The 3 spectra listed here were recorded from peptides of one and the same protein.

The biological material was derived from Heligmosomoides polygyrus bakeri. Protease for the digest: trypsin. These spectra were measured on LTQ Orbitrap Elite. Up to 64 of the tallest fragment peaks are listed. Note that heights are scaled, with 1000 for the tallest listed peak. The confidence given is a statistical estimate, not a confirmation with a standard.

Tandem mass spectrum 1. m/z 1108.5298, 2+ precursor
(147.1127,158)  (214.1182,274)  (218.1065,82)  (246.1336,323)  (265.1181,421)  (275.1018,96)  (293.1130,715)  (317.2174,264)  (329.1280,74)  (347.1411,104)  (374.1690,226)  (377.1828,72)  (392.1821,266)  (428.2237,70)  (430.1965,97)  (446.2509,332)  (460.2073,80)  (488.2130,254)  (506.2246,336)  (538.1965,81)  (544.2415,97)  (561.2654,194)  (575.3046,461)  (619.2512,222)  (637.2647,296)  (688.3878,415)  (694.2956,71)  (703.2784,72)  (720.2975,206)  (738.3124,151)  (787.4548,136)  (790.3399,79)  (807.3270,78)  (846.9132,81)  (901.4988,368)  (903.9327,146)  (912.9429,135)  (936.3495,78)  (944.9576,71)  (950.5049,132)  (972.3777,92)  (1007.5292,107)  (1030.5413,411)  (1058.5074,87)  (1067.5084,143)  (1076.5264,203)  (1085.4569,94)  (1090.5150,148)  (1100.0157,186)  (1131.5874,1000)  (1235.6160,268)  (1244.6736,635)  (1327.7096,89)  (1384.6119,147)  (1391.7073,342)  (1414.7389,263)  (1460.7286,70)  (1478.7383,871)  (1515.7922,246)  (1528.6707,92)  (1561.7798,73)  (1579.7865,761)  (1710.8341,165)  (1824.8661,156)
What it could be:
  EYVNMTSM[Oxidation]LTENVIEEAVK - 0.99
Marked peaks:
(147.1127,158)[y1]  (214.1182,274)[internal-VN]  (218.1065,82)[none]  (246.1336,323)[none]  (265.1181,421)[a2]  (275.1018,96)[b2-H2O]  (293.1130,715)[b2]  (317.2174,264)[y3]  (329.1280,74)[internal-NMT-H2O]  (347.1411,104)[internal-NMT]  (374.1690,226)[b3-H2O]  (377.1828,72)[internal-YVN]  (392.1821,266)[b3]  (428.2237,70)[none]  (430.1965,97)[none]  (446.2509,332)[none]  (460.2073,80)[none]  (488.2130,254)[b4-H2O]  (506.2246,336)[b4]  (538.1965,81)[none]  (544.2415,97)[none]  (561.2654,194)[none]  (575.3046,461)[y5]  (619.2512,222)[b5-H2O]  (637.2647,296)[b5]  (688.3878,415)[y6]  (694.2956,71)[none]  (703.2784,72)[none]  (720.2975,206)[b6-H2O]  (738.3124,151)[b6]  (787.4548,136)[y7]  (790.3399,79)[none]  (807.3270,78)[b7-H2O]  (846.9132,81)[y15-H2O(2+)]  (901.4988,368)[y8]  (903.9327,146)[y16-H2O(2+)]  (912.9429,135)[y16(2+)]  (936.3495,78)[none]  (944.9576,71)[none]  (950.5049,132)[none]  (972.3777,92)[b8]  (1007.5292,107)[none]  (1030.5413,411)[y9]  (1058.5074,87)[none]  (1067.5084,143)[none]  (1076.5264,203)[prec-CH4SO(2+)]  (1085.4569,94)[b9]  (1090.5150,148)[none]  (1100.0157,186)[prec-NH3(2+)]  (1131.5874,1000)[y10]  (1235.6160,268)[none]  (1244.6736,635)[y11]  (1327.7096,89)[y12-CH4SO]  (1384.6119,147)[none]  (1391.7073,342)[y12]  (1414.7389,263)[y13-CH4SO]  (1460.7286,70)[y13-H2O]  (1478.7383,871)[y13]  (1515.7922,246)[y14-CH4SO]  (1528.6707,92)[b13]  (1561.7798,73)[y14-H2O]  (1579.7865,761)[y14]  (1710.8341,165)[y15]  (1824.8661,156)[y16]

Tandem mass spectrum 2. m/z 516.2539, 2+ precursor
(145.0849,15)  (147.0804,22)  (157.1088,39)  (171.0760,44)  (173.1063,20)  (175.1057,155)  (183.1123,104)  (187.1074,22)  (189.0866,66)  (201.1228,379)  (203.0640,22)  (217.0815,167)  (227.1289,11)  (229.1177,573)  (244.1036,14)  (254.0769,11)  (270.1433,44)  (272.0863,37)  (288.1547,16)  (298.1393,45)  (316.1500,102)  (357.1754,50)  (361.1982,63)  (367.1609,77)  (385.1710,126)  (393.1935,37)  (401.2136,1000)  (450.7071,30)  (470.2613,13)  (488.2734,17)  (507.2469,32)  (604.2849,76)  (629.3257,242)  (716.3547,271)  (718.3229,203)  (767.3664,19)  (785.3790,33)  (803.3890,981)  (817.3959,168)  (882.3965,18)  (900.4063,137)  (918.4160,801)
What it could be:
  IDSSIDPER - 0.99
Marked peaks:
(145.0849,15)[none]  (147.0804,22)[none]  (157.1088,39)[y1-H2O]  (171.0760,44)[none]  (173.1063,20)[none]  (175.1057,155)[none]  (183.1123,104)[none]  (187.1074,22)[none]  (189.0866,66)[none]  (201.1228,379)[a2]  (203.0640,22)[internal-DS]  (217.0815,167)[none]  (227.1289,11)[none]  (229.1177,573)[b2]  (244.1036,14)[none]  (254.0769,11)[none]  (270.1433,44)[none]  (272.0863,37)[none]  (288.1547,16)[a3]  (298.1393,45)[b3-H2O]  (316.1500,102)[b3]  (357.1754,50)[none]  (361.1982,63)[none]  (367.1609,77)[none]  (385.1710,126)[b4-H2O]  (393.1935,37)[y7-H2O(2+)]  (401.2136,1000)[y3]  (450.7071,30)[y8-H2O(2+)]  (470.2613,13)[none]  (488.2734,17)[none]  (507.2469,32)[prec-H2O(2+)]  (604.2849,76)[none]  (629.3257,242)[y5]  (716.3547,271)[y6]  (718.3229,203)[none]  (767.3664,19)[none]  (785.3790,33)[y7-H2O]  (803.3890,981)[y7]  (817.3959,168)[none]  (882.3965,18)[none]  (900.4063,137)[y8-H2O]  (918.4160,801)[y8]

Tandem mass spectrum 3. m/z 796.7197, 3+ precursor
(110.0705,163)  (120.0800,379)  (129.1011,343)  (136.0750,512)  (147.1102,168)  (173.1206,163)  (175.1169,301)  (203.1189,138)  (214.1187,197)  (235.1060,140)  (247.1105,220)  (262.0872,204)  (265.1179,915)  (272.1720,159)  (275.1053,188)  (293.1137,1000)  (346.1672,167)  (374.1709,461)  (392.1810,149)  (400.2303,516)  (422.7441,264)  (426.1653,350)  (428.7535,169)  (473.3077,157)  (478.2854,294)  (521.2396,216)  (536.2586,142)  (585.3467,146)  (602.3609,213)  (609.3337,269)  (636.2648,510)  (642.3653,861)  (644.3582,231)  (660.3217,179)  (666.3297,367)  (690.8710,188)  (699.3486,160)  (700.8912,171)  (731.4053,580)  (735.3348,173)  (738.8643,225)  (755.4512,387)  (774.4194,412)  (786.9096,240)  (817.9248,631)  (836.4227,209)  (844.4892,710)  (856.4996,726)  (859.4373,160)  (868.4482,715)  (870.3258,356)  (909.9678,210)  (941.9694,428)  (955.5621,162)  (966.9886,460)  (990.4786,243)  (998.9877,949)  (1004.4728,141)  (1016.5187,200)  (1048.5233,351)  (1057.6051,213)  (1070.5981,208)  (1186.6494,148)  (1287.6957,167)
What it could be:
  EYVNM[Oxidation]TSM[Oxidation]LTENVIEEAVKR - 0.99
Marked peaks:
(110.0705,163)[none]  (120.0800,379)[none]  (129.1011,343)[none]  (136.0750,512)[imm(Y)]  (147.1102,168)[none]  (173.1206,163)[none]  (175.1169,301)[y1]  (203.1189,138)[none]  (214.1187,197)[internal-VN]  (235.1060,140)[none]  (247.1105,220)[none]  (262.0872,204)[internal-NM[Oxidation]]  (265.1179,915)[a2]  (272.1720,159)[none]  (275.1053,188)[b2-H2O]  (293.1137,1000)[b2]  (346.1672,167)[none]  (374.1709,461)[b3-H2O]  (392.1810,149)[b3]  (400.2303,516)[none]  (422.7441,264)[y7(2+)]  (426.1653,350)[none]  (428.7535,169)[none]  (473.3077,157)[none]  (478.2854,294)[none]  (521.2396,216)[none]  (536.2586,142)[none]  (585.3467,146)[none]  (602.3609,213)[y5]  (609.3337,269)[none]  (636.2648,510)[none]  (642.3653,861)[none]  (644.3582,231)[y11(2+)]  (660.3217,179)[none]  (666.3297,367)[y17(3+)]  (690.8710,188)[none]  (699.3486,160)[y18(3+)]  (700.8912,171)[y12(2+)]  (731.4053,580)[y6]  (735.3348,173)[none]  (738.8643,225)[none]  (755.4512,387)[none]  (774.4194,412)[y13(2+)]  (786.9096,240)[none]  (817.9248,631)[y14(2+)]  (836.4227,209)[none]  (844.4892,710)[y7]  (856.4996,726)[none]  (859.4373,160)[y15-H2O(2+)]  (868.4482,715)[y15(2+)]  (870.3258,356)[none]  (909.9678,210)[y16-CH4SO(2+)]  (941.9694,428)[y16(2+)]  (955.5621,162)[none]  (966.9886,460)[y17-CH4SO(2+)]  (990.4786,243)[y17-NH3(2+)]  (998.9877,949)[y17(2+)]  (1004.4728,141)[none]  (1016.5187,200)[y18-CH4SO(2+)]  (1048.5233,351)[y18(2+)]  (1057.6051,213)[y9]  (1070.5981,208)[none]  (1186.6494,148)[y10]  (1287.6957,167)[y11]

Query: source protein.
Saposin B-type domain-containing protein (HPBE_LOCUS24235, A0A183GNG6).

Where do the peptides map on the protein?
EYVNMTSMLTENVIEEAVK (40-58), EYVNMTSMLTENVIEEAVKR (40-59), IDSSIDPER (92-100).

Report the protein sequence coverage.
23% (29 of 127 residues).